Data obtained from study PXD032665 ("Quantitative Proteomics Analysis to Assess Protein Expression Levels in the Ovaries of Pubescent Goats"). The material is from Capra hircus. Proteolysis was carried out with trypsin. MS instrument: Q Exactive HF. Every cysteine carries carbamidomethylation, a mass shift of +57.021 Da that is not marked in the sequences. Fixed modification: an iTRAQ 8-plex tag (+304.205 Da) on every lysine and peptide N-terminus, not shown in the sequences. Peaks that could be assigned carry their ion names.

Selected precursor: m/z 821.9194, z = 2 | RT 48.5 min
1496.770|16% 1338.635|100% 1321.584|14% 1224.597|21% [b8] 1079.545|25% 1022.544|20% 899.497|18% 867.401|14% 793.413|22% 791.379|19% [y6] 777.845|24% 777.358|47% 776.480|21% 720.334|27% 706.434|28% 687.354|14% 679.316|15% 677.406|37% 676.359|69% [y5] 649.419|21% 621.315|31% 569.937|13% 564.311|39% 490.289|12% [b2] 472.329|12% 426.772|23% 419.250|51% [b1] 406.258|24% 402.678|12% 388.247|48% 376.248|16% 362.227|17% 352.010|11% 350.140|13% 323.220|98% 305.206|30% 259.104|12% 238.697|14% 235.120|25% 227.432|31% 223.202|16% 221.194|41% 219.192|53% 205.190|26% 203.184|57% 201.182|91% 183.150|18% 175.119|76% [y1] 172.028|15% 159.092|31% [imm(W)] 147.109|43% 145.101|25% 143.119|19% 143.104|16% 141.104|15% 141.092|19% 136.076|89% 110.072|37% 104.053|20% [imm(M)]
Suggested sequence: NASQFDWALMR - 0.99
Modified residues: only the fixed ones
Calculated monoisotopic mass: 1641.8240 Da
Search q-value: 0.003
Precursor neutral mass: 1641.824 Da
Residues whose order the peaks leave open: S3-F5, W7-A8, L9-M10